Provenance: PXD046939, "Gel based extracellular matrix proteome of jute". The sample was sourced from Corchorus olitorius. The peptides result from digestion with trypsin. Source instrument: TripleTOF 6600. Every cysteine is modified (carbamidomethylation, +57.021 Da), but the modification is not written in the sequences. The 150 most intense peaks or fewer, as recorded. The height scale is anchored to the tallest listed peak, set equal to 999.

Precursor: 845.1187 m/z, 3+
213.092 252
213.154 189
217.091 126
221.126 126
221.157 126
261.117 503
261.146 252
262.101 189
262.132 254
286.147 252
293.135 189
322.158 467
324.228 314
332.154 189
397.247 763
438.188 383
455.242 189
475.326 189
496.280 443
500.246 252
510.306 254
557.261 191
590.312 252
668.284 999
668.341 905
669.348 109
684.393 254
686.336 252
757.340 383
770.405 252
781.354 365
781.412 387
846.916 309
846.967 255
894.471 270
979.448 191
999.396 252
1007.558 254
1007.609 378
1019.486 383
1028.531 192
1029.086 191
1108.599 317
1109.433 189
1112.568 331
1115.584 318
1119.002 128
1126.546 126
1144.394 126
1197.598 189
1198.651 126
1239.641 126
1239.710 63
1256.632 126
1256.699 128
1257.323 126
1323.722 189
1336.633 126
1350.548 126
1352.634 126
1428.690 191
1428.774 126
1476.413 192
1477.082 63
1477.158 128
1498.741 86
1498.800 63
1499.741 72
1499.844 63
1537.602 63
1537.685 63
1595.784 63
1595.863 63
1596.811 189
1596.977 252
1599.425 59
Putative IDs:
1. SVIPIPYAPPAGDFTLLIGDWYK (confidence 0.90)
Chemical formula: C124H181N25O32 | Theoretical neutral mass: 2532.3304 Da | Intensity explained: 21% | Cleavages seen: 9 of 22 | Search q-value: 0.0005 | Source protein: Multicopper oxidase, type 1 (COLO4_11344, A0A1R3K4R6) | Protein positions: 149-171
Matched peaks:
mz,ion
668.284,y5+
781.412,y6+
894.471,y7+
1007.558,y8+
1108.599,y9+
1498.741,y13+
1595.784,y14+
846.916,y15++
397.247,b4+
1352.634,y11-H2O+
1499.741,y13+ M+1